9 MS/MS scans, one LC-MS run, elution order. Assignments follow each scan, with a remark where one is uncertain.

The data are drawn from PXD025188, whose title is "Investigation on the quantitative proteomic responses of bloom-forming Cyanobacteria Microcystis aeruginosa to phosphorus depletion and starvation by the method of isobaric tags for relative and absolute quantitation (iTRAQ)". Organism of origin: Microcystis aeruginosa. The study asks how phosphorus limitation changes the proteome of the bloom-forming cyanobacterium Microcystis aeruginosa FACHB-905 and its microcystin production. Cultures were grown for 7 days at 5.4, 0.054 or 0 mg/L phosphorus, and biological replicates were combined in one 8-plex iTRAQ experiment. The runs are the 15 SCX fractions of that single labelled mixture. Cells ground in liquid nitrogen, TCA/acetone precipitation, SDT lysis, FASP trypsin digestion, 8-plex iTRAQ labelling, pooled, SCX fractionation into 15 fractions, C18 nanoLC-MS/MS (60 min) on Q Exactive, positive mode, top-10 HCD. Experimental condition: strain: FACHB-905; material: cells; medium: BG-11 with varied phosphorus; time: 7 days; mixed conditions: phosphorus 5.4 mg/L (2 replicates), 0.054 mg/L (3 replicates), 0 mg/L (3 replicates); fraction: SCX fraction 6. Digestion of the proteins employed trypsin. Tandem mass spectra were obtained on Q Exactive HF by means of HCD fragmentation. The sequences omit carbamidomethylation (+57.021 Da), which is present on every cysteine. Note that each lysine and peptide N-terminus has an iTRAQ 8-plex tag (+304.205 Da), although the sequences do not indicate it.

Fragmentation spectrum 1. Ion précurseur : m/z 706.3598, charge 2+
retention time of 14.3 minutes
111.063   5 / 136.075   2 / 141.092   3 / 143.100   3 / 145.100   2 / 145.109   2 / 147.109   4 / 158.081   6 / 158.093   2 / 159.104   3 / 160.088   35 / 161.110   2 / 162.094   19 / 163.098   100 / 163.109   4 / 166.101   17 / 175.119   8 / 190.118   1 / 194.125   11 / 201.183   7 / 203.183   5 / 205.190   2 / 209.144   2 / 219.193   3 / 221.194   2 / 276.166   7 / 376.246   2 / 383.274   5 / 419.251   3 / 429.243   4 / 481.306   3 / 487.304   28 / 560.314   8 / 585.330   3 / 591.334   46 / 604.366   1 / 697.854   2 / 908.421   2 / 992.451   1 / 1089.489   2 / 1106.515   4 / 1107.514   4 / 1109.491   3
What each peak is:
175.119: y1 +R
276.166: y2 +T
560.314: y5 +GLN
992.451: y9
419.251: b1 +N
908.421: b6
158.093: y1-NH3
Candidates, best first: {"NTSEDGLNTR with an M+1 precursor": "medium"}

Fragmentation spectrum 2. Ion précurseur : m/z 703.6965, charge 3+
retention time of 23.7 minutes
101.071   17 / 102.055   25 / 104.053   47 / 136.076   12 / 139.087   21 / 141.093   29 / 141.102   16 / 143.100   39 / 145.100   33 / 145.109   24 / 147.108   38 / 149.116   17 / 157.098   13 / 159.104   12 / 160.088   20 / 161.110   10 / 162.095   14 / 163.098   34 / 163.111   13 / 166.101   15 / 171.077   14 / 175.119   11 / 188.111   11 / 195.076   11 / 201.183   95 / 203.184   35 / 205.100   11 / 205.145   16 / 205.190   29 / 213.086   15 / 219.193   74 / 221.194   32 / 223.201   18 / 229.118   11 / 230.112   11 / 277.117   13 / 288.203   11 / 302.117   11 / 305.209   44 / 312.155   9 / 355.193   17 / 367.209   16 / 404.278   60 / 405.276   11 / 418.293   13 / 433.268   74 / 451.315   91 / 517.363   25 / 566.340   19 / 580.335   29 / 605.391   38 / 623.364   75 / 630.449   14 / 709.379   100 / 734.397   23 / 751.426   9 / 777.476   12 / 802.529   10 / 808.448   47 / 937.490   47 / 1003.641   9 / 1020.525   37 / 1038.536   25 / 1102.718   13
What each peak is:
451.315: y1 +K
566.340: y2 +D
623.364: y3 +G
751.426: y4 +Q
433.268: b1 +Q
580.335: b2 +F
709.379: b3 +E
808.448: b4 +V
937.490: b5 +E
1038.536: b6 +T
734.397: y4-NH3
367.209: y4-H2O^2+
1020.525: b6-H2O
405.276: a1
101.071: immonium Q
102.055: immonium E
104.053: immonium M
305.209: intact tag
Candidates, best first: {"QFEVETMSTQGDK with an M+1 precursor": "high"}
Calculated mass: 2107.0717 Da
Matched intensity: 42%
Bonds covered: 10 of 12
Taxon: Microcystis aeruginosa

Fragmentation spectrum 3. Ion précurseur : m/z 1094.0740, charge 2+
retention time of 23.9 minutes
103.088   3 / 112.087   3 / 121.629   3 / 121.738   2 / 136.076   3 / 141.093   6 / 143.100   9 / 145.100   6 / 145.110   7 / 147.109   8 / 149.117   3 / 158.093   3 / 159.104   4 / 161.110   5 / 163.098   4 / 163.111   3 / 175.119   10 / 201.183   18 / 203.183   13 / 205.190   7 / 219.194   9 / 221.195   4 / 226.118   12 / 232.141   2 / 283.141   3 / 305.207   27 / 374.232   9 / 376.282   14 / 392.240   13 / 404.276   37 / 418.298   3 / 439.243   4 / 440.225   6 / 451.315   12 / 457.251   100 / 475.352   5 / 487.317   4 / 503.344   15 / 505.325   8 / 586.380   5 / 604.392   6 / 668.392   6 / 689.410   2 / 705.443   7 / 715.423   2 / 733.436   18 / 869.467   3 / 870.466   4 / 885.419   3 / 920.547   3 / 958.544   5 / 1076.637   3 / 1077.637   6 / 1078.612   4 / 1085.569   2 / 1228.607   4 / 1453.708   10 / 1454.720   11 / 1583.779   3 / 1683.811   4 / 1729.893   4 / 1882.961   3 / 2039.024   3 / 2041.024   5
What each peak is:
175.119: y1 +R
232.141: y2 +G
457.251: y4 +PQ
885.419: y9
1228.607: y12 +PFV
1453.708: y14 +PQ
1683.811: y16 +TE
404.276: b1 +V
503.344: b2 +V
604.392: b3 +T
733.436: b4 +E
958.544: b6 +PQ
1729.893: b14
158.093: y1-NH3
440.225: y4-NH3
586.380: b3-H2O
715.423: b4-H2O
376.282: a1
475.352: a2
705.443: a4
226.118: internal PQ
283.141: internal PQG
112.087: immonium R-NH3
1454.720: y14 isotope
Candidates, best first: {"VVTEPQPFVAQGGDPQGR with an M+1 precursor": "high"}
Calculated mass: 2185.1434 Da
Matched intensity: 54%
Bonds covered: 9 of 17
Taxon: Microcystis aeruginosa

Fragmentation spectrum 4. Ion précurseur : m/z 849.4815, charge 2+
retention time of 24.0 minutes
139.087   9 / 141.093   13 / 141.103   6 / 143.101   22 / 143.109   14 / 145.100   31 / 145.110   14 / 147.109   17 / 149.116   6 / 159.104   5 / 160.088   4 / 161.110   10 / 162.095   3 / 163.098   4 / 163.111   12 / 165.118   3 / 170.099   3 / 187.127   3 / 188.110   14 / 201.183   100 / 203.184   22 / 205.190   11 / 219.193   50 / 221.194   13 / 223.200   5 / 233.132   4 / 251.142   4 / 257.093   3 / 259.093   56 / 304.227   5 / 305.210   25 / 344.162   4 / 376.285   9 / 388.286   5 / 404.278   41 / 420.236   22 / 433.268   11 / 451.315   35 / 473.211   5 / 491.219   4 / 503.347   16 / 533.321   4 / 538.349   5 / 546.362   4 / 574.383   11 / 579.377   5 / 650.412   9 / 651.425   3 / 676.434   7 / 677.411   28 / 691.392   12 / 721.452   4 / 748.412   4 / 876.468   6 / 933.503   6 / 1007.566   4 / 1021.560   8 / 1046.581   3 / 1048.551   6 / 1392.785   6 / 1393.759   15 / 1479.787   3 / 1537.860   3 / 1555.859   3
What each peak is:
451.315: y1 +K
677.411: y3 +PQ[Deamidated]
404.278: b1 +V
503.347: b2 +V
574.383: b3 +A
721.452: b4 +F
1021.560: b7 +GQD
376.285: a1
305.210: intact tag
Candidates, best first: {"VVAFGQDPQ[Deamidated]K": "medium", "VVAFGQDPQK with an M+1 precursor": "very low"}
A deamidated peptide is hard to tell from a heavier isotope of the unmodified one.
Taxon: Microcystis aeruginosa

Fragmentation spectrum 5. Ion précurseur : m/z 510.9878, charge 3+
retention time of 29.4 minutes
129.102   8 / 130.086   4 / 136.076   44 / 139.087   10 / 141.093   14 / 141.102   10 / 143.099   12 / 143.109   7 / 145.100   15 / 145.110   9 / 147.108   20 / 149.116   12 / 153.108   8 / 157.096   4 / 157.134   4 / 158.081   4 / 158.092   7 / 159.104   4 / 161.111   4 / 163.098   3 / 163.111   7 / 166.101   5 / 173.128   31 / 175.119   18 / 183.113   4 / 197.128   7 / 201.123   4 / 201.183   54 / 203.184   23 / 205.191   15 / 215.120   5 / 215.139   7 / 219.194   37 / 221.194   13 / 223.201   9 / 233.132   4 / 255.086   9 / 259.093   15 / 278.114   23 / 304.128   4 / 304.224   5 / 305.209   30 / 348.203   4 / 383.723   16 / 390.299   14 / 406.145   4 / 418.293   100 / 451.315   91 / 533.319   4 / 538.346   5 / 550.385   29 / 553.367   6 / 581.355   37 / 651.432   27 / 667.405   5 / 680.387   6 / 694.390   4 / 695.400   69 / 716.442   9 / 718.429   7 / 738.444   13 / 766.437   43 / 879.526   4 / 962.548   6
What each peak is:
451.315: y1 +K
550.385: y2 +V
651.432: y3 +T
418.293: b1 +I
581.355: b2 +Y
695.400: b3 +N
766.437: b4 +A
879.526: b5 +L
962.548: b6-H2O
390.299: a1
553.367: a2
667.405: a3
738.444: a4
173.128: internal TV-CO
183.113: internal TV-H2O
197.128: internal LT-H2O
201.123: internal TV
215.139: internal LT
278.114: internal YN
136.076: immonium Y
305.209: intact tag
Candidates, best first: {"IYNALTVK with an M+1 precursor": "high"}
Calculated mass: 1528.9438 Da
Matched intensity: 57%
Bonds covered: 7 of 7
Taxon: Microcystis aeruginosa

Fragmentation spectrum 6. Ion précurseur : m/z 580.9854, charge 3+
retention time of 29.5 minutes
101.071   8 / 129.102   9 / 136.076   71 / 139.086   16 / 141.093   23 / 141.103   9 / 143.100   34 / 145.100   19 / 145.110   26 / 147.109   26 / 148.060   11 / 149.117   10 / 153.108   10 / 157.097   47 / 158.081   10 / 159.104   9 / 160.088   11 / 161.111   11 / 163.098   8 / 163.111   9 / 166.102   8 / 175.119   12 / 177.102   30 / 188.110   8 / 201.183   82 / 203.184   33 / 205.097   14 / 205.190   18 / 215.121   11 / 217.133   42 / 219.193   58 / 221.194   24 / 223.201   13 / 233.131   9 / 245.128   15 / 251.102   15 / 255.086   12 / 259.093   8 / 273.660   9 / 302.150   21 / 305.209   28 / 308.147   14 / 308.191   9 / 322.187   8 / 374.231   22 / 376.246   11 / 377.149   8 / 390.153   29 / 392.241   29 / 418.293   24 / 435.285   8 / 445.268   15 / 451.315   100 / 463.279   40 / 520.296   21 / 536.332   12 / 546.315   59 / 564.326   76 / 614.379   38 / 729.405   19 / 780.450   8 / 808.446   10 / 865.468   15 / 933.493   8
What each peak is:
451.315: y1 +K
614.379: y2 +Y
729.405: y3 +D
933.493: y5 +GF
392.241: b1 +S
463.279: b2 +A
564.326: b3 +T
808.446: b5 +PF
865.468: b6 +G
445.268: b2-H2O
546.315: b3-H2O
435.285: a2
536.332: a3
780.450: a5
302.150: internal PFG
136.076: immonium Y
305.209: intact tag
Candidates, best first: {"SATPFGFDYK": "high"}
Calculated mass: 1739.9344 Da
Matched intensity: 39%
Bonds covered: 8 of 9
Taxon: Microcystis aeruginosa
Specificity: one end was not made by the enzyme

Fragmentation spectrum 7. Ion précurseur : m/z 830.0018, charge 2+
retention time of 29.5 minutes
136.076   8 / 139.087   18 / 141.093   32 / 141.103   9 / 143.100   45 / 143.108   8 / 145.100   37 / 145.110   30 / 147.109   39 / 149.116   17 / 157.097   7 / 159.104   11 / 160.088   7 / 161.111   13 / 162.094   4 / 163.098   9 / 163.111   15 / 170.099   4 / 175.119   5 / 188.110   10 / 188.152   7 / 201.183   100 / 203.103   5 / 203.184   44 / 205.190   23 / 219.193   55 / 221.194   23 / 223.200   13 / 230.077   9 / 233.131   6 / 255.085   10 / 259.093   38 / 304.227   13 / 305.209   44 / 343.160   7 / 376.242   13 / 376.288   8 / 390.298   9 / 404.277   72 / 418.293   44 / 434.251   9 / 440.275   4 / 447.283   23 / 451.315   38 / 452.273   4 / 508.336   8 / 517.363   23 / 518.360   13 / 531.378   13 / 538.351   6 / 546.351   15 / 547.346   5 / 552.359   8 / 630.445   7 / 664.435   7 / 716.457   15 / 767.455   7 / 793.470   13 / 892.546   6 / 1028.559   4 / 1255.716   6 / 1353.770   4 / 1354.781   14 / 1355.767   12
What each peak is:
451.315: y1 +K
508.336: y2 +G
1028.559: y8
418.293: b1 +I
531.378: b2 +I
630.445: b3 +V
390.298: a1
305.209: intact tag
Candidates, best first: {"IIVFGTGSAGK with an M+1 precursor": "low"}

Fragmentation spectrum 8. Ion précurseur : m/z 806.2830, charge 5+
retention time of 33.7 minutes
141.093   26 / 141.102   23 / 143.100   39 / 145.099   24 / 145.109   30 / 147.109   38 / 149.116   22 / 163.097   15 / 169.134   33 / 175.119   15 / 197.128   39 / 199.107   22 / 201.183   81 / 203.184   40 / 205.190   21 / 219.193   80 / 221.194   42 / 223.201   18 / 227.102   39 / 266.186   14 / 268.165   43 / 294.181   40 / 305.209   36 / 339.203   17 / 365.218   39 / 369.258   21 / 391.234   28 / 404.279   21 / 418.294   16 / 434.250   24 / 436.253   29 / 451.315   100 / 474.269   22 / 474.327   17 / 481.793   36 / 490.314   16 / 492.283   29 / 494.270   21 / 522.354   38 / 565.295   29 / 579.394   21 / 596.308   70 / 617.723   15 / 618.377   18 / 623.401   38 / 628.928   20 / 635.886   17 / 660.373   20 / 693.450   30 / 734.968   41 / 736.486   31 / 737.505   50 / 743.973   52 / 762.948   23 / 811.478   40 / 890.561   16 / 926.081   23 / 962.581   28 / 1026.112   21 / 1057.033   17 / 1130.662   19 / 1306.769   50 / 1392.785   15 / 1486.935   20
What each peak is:
451.315: y1 +K
522.354: y2 +A
623.401: y3 +T
736.486: y4 +L
962.581: y6 +PE
481.793: y6^2+
737.505: b1 +K
369.258: b1^2+
474.327: b3^2+ +PL
579.394: b5^2+ +PI
628.928: b6^2+ +V
693.450: b7^2+ +E
1486.935: b8 +T
743.973: b8^2+
890.561: b11^2+ +PPV
926.081: b12^2+ +A
1026.112: b14^2+ +AE
734.968: b8-H2O^2+
268.165: internal PVA
294.181: internal PPV
339.203: internal PVAA
365.218: internal PPVA
391.234: internal PPPV
436.253: internal PPVAA
492.283: internal PPPVT
565.295: internal PPVAAE
305.209: intact tag
Candidates, best first: {"KPLPIVETPPVAAEPVAAPPPVTPSPELTAK with an M+1 precursor": "fairly high"}
Calculated mass: 4025.3585 Da
Matched intensity: 45%
Bonds covered: 14 of 30
Taxon: Microcystis aeruginosa

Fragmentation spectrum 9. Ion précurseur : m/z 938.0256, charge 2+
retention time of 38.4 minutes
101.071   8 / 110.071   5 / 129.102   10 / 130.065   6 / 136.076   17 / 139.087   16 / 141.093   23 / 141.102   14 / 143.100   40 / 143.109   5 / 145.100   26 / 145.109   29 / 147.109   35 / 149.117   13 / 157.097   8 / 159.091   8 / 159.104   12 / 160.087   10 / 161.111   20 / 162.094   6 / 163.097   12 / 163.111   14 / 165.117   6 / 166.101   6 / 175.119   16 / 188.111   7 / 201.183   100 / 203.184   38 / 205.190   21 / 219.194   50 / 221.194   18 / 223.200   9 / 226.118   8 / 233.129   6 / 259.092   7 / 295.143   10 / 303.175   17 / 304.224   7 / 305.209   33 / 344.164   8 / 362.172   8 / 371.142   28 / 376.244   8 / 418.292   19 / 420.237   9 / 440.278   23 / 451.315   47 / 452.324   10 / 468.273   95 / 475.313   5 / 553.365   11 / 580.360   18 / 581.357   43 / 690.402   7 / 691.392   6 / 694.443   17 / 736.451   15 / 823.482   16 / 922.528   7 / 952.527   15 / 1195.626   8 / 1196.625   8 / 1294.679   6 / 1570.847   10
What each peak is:
451.315: y1 +K
580.360: y2 +E
736.451: y4 +GV
922.528: y5 +W
468.273: b1 +Y
581.357: b2 +I
694.443: b3 +L
823.482: b4 +E
952.527: b5 +E
1195.626: b7 +WG
1294.679: b8 +V
440.278: a1
553.365: a2
136.076: immonium Y
159.091: immonium W
305.209: intact tag
1196.625: b7 isotope
Candidates, best first: {"YILEEWGVEK with an M+1 precursor": "high"}
Calculated mass: 1873.0447 Da
Matched intensity: 34%
Bonds covered: 9 of 9
Taxon: Microcystis aeruginosa